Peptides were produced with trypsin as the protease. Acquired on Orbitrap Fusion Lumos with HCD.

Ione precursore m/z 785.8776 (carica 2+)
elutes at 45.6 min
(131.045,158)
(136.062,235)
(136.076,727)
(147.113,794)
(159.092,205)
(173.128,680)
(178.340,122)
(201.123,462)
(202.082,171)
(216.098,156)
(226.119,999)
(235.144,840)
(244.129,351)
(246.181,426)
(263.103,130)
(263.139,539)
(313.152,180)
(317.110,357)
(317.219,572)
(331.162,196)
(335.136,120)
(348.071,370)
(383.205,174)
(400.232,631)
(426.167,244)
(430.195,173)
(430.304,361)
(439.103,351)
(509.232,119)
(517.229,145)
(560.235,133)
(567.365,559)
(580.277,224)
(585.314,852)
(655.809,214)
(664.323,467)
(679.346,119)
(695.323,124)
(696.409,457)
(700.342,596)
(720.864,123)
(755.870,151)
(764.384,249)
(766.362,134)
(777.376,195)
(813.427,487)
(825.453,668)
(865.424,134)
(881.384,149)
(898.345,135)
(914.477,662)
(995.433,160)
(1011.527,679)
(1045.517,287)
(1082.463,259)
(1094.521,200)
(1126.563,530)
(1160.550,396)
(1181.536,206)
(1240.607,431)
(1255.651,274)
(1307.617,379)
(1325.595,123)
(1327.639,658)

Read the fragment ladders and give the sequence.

The neutral mass calculated from the precursor m/z 785.8776 and charge 2+ is 1569.741 Da.

y series read C-terminus first; origin at water plus a proton (19.018):
y1 147.113: +128.095 = K
y2 246.181: +99.068 = V
y3 317.219: +71.038 = A
y4 430.304: +113.085 = L/I
y5 567.365: +137.061 = H
y6 696.409: +129.044 = E
y7 825.453: +129.044 = E
y8 1011.527: +186.074 = W
y9 1126.563: +115.036 = D
y10 1240.607: +114.044 = N
y11 1327.639: +87.032 = S
What is left from the last y ion to MH+: 243.11 = a gap consistent with D + K, or G + W

b ladder from the N-terminus, baseline proton = 1.007:
b1 131.045: +130.038 = S with the terminal +43.01
b2 244.129: +113.084 = L/I
b3 331.162: +87.033 = S
b5 560.235: +229.073 = a gap consistent with D + N
b? 1325.595: +765.360 = a gap (residues unknown)
Final b -> MH+ less water: 227.14 = a gap consistent with A + R, or L/I + N, or Q + V

The peptide that matches is (carb)-SLSNDWEEHLAVK, with a calculated mass of 1569.742 Da. Caveat: nothing in these steps tells L from I.

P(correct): 0.90
Identified fragments: b1 at 131.045, y1 at 147.113, imm(W) at 159.092, int LS-CO at 173.128, int LS at 201.123, int SN at 202.082, b2-H2O at 226.119, b2 at 244.129, y2 at 246.181, b3-H2O at 313.152, int SND at 317.110, y3 at 317.219, b3 at 331.162, int LSND at 430.195, y4 at 430.304, b5 at 560.235, y5 at 567.365, y11-NH3^2 at 655.809, y11^2 at 664.323, y6 at 696.409, y12^2 at 720.864, p-NH3^2 at 777.376, y7 at 825.453, y8 at 1011.527, y9 at 1126.563, y10 at 1240.607, b11 at 1325.595, y11 at 1327.639